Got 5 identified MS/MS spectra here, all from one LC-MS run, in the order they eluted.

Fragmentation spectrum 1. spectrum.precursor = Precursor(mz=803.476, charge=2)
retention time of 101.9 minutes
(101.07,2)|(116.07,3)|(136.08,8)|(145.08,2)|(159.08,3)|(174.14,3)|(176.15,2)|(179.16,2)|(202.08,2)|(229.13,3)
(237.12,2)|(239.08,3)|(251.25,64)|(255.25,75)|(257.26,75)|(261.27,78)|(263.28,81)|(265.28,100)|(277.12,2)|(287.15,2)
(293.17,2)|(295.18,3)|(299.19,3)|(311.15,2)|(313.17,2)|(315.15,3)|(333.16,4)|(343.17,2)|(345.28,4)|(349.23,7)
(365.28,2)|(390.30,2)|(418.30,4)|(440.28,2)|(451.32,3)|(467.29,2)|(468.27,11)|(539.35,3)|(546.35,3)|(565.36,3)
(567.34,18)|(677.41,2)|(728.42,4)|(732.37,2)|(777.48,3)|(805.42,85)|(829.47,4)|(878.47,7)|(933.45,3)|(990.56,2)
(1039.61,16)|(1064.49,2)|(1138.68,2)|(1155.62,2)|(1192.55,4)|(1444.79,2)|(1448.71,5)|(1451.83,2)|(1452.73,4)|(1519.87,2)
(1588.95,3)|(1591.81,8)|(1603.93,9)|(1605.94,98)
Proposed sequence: (+304.21)-YVPLTYNK(+304.21) (confidence 90%)
Peaks accounted for:
(101.07,2) "?"|(116.07,3) "?"|(136.08,8) "imm. Y"|(145.08,2) "?"|(159.08,3) "?"|(174.14,3) "?"|(176.15,2) "?"|(179.16,2) "?"|(202.08,2) "?"|(229.13,3) "?"
(237.12,2) "?"|(239.08,3) "?"|(251.25,64) "?"|(255.25,75) "?"|(257.26,75) "?"|(261.27,78) "?"|(263.28,81) "?"|(265.28,100) "?"|(277.12,2) "?"|(287.15,2) "?"
(293.17,2) "?"|(295.18,3) "?"|(299.19,3) "?"|(311.15,2) "?"|(313.17,2) "?"|(315.15,3) "?"|(333.16,4) "?"|(343.17,2) "?"|(345.28,4) "?"|(349.23,7) "?"
(365.28,2) "?"|(390.30,2) "?"|(418.30,4) "?"|(440.28,2) "a1"|(451.32,3) "y1"|(467.29,2) "?"|(468.27,11) "b1"|(539.35,3) "a2"|(546.35,3) "?"|(565.36,3) "y2"
(567.34,18) "b2"|(677.41,2) "?"|(728.42,4) "y3"|(732.37,2) "?"|(777.48,3) "b4"|(805.42,85) "?"|(829.47,4) "y4"|(878.47,7) "?"|(933.45,3) "?"|(990.56,2) "?"
(1039.61,16) "y6"|(1064.49,2) "?"|(1138.68,2) "y7"|(1155.62,2) "b7"|(1192.55,4) "?"|(1444.79,2) "?"|(1448.71,5) "?"|(1451.83,2) "?"|(1452.73,4) "?"|(1519.87,2) "?"
(1588.95,3) "?"|(1591.81,8) "?"|(1603.93,9) "?"|(1605.94,98) "precursor"

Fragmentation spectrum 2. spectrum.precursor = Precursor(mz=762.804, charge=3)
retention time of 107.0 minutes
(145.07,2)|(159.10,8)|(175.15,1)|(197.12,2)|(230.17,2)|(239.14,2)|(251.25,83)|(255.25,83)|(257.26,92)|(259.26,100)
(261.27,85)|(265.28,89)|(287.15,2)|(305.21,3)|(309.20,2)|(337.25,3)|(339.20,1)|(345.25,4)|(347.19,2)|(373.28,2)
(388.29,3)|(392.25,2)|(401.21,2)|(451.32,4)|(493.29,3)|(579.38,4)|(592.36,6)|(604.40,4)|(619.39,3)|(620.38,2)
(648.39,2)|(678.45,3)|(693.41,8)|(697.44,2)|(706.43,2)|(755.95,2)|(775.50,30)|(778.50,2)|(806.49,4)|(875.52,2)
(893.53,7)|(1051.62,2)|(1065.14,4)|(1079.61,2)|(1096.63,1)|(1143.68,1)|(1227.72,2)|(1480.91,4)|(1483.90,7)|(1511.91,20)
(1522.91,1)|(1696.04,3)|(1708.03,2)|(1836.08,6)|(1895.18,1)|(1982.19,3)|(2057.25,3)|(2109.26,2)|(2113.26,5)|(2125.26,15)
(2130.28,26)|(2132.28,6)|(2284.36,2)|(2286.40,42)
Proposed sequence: (+304.21)-STVTLSWK(+304.21)PVQK(+304.21) (confidence 90%)
Peaks accounted for:
(145.07,2) "?"|(159.10,8) "?"|(175.15,1) "?"|(197.12,2) "?"|(230.17,2) "?"|(239.14,2) "?"|(251.25,83) "?"|(255.25,83) "?"|(257.26,92) "?"|(259.26,100) "?"
(261.27,85) "?"|(265.28,89) "?"|(287.15,2) "?"|(305.21,3) "whole tag"|(309.20,2) "?"|(337.25,3) "?"|(339.20,1) "?"|(345.25,4) "?"|(347.19,2) "?"|(373.28,2) "?"
(388.29,3) "?"|(392.25,2) "b1"|(401.21,2) "?"|(451.32,4) "y1"|(493.29,3) "b2"|(579.38,4) "y2"|(592.36,6) "b3"|(604.40,4) "y5²⁺"|(619.39,3) "?"|(620.38,2) "?"
(648.39,2) "?"|(678.45,3) "y3"|(693.41,8) "b4"|(697.44,2) "y6²⁺"|(706.43,2) "?"|(755.95,2) "?"|(775.50,30) "y4"|(778.50,2) "a5"|(806.49,4) "b5"|(875.52,2) "b6-H2O"
(893.53,7) "b6"|(1051.62,2) "?"|(1065.14,4) "?"|(1079.61,2) "b7"|(1096.63,1) "?"|(1143.68,1) "?"|(1227.72,2) "?"|(1480.91,4) "y7"|(1483.90,7) "?"|(1511.91,20) "b8"
(1522.91,1) "?"|(1696.04,3) "?"|(1708.03,2) "b10"|(1836.08,6) "b11"|(1895.18,1) "y11"|(1982.19,3) "?"|(2057.25,3) "?"|(2109.26,2) "?"|(2113.26,5) "?"|(2125.26,15) "?"
(2130.28,26) "?"|(2132.28,6) "?"|(2284.36,2) "?"|(2286.40,42) "precursor"

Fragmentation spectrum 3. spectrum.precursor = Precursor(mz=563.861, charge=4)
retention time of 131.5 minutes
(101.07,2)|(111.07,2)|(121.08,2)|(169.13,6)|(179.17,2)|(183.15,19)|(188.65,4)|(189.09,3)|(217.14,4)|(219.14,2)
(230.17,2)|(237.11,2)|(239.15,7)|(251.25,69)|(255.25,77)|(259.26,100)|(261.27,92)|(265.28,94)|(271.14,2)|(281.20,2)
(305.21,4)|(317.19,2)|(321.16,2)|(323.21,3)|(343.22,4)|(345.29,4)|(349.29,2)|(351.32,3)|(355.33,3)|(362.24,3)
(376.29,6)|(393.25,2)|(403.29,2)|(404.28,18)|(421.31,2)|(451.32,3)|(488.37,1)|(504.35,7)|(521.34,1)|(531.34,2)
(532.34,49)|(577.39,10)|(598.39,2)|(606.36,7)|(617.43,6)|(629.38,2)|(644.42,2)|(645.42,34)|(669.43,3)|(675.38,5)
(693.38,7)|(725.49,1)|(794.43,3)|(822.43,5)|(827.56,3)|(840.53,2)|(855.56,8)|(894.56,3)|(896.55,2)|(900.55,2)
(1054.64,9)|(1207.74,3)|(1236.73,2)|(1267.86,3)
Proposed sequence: (+304.21)-VQIPIMLVGNK(+304.21)K(+304.21) (confidence 99%)
Peaks accounted for:
(101.07,2) "imm. Q"|(111.07,2) "?"|(121.08,2) "?"|(169.13,6) "?"|(179.17,2) "?"|(183.15,19) "?"|(188.65,4) "?"|(189.09,3) "?"|(217.14,4) "?"|(219.14,2) "?"
(230.17,2) "?"|(237.11,2) "?"|(239.15,7) "?"|(251.25,69) "?"|(255.25,77) "?"|(259.26,100) "?"|(261.27,92) "?"|(265.28,94) "?"|(271.14,2) "?"|(281.20,2) "?"
(305.21,4) "whole tag"|(317.19,2) "?"|(321.16,2) "?"|(323.21,3) "?"|(343.22,4) "?"|(345.29,4) "?"|(349.29,2) "?"|(351.32,3) "?"|(355.33,3) "?"|(362.24,3) "?"
(376.29,6) "a1"|(393.25,2) "?"|(403.29,2) "?"|(404.28,18) "b1"|(421.31,2) "?"|(451.32,3) "y1"|(488.37,1) "?"|(504.35,7) "?"|(521.34,1) "?"|(531.34,2) "?"
(532.34,49) "b2"|(577.39,10) "y5²⁺"|(598.39,2) "?"|(606.36,7) "?"|(617.43,6) "a3"|(629.38,2) "?"|(644.42,2) "?"|(645.42,34) "b3"|(669.43,3) "?"|(675.38,5) "?"
(693.38,7) "?"|(725.49,1) "?"|(794.43,3) "?"|(822.43,5) "?"|(827.56,3) "?"|(840.53,2) "?"|(855.56,8) "b5"|(894.56,3) "?"|(896.55,2) "?"|(900.55,2) "?"
(1054.64,9) "?"|(1207.74,3) "?"|(1236.73,2) "?"|(1267.86,3) "?"

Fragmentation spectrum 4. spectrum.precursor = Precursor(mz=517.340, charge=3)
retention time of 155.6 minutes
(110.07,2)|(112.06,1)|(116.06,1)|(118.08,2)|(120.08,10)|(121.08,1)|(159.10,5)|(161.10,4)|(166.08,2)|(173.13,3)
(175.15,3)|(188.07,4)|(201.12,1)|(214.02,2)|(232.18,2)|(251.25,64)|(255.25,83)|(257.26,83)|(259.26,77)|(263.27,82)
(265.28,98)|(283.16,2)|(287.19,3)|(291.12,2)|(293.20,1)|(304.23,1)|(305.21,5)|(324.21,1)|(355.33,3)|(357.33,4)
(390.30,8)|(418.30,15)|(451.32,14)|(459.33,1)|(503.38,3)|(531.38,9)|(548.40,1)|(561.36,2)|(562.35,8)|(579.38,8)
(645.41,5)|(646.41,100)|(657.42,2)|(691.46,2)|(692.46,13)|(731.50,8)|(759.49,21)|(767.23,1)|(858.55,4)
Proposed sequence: (+304.21)-IIDLVLQK(+304.21) (confidence 90%)
Peaks accounted for:
(110.07,2) "?"|(112.06,1) "?"|(116.06,1) "?"|(118.08,2) "?"|(120.08,10) "?"|(121.08,1) "?"|(159.10,5) "?"|(161.10,4) "?"|(166.08,2) "?"|(173.13,3) "?"
(175.15,3) "?"|(188.07,4) "?"|(201.12,1) "?"|(214.02,2) "?"|(232.18,2) "?"|(251.25,64) "?"|(255.25,83) "?"|(257.26,83) "?"|(259.26,77) "?"|(263.27,82) "?"
(265.28,98) "?"|(283.16,2) "?"|(287.19,3) "?"|(291.12,2) "?"|(293.20,1) "?"|(304.23,1) "?"|(305.21,5) "whole tag"|(324.21,1) "?"|(355.33,3) "?"|(357.33,4) "?"
(390.30,8) "a1"|(418.30,15) "b1"|(451.32,14) "y1"|(459.33,1) "?"|(503.38,3) "a2"|(531.38,9) "b2"|(548.40,1) "?"|(561.36,2) "?"|(562.35,8) "y2-NH3"|(579.38,8) "y2"
(645.41,5) "?"|(646.41,100) "b3"|(657.42,2) "?"|(691.46,2) "?"|(692.46,13) "y3"|(731.50,8) "a4"|(759.49,21) "b4"|(767.23,1) "?"|(858.55,4) "b5"

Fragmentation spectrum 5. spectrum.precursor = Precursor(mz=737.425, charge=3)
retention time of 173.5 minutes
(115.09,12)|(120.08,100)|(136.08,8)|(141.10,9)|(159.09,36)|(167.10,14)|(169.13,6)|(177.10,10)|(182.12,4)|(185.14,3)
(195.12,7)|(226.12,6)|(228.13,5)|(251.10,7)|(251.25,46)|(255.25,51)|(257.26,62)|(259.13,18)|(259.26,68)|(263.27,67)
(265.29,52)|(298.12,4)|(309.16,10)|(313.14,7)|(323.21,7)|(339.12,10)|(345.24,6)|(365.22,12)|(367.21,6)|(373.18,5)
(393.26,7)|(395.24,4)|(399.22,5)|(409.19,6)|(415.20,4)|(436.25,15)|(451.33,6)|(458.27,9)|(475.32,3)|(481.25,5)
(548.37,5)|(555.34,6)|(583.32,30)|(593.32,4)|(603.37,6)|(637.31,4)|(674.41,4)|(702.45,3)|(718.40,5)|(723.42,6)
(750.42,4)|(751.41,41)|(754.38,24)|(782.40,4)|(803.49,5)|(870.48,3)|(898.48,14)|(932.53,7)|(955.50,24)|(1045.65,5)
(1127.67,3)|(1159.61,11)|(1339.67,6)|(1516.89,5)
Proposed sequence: (+304.21)-VAGAVTELIQAAEAMK(+304.21) (confidence 90%)
Peaks accounted for:
(115.09,12) "?"|(120.08,100) "?"|(136.08,8) "?"|(141.10,9) "?"|(159.09,36) "?"|(167.10,14) "?"|(169.13,6) "?"|(177.10,10) "?"|(182.12,4) "?"|(185.14,3) "?"
(195.12,7) "?"|(226.12,6) "?"|(228.13,5) "?"|(251.10,7) "?"|(251.25,46) "?"|(255.25,51) "?"|(257.26,62) "?"|(259.13,18) "?"|(259.26,68) "?"|(263.27,67) "?"
(265.29,52) "?"|(298.12,4) "?"|(309.16,10) "?"|(313.14,7) "?"|(323.21,7) "?"|(339.12,10) "?"|(345.24,6) "?"|(365.22,12) "?"|(367.21,6) "?"|(373.18,5) "?"
(393.26,7) "?"|(395.24,4) "?"|(399.22,5) "?"|(409.19,6) "?"|(415.20,4) "?"|(436.25,15) "?"|(451.33,6) "y1"|(458.27,9) "?"|(475.32,3) "b2"|(481.25,5) "?"
(548.37,5) "?"|(555.34,6) "?"|(583.32,30) "y8²⁺"|(593.32,4) "?"|(603.37,6) "b4"|(637.31,4) "?"|(674.41,4) "?"|(702.45,3) "b5"|(718.40,5) "?"|(723.42,6) "?"
(750.42,4) "?"|(751.41,41) "?"|(754.38,24) "?"|(782.40,4) "?"|(803.49,5) "b6"|(870.48,3) "?"|(898.48,14) "?"|(932.53,7) "b7"|(955.50,24) "?"|(1045.65,5) "?"
(1127.67,3) "?"|(1159.61,11) "?"|(1339.67,6) "?"|(1516.89,5) "?"

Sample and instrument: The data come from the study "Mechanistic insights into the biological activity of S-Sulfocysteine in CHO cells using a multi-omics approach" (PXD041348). Sample organism: Cricetulus griseus. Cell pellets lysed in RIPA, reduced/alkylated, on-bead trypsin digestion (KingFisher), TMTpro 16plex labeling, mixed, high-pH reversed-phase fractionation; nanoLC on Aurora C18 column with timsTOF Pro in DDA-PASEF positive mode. Sample conditions: run type: fraction series; strain: CHO-K1 GS; material: cells; extract: tryptic peptides, high pH reversed-phase fraction; fraction: fraction 4. For digestion, trypsin was used. Spectra from timsTOF Pro.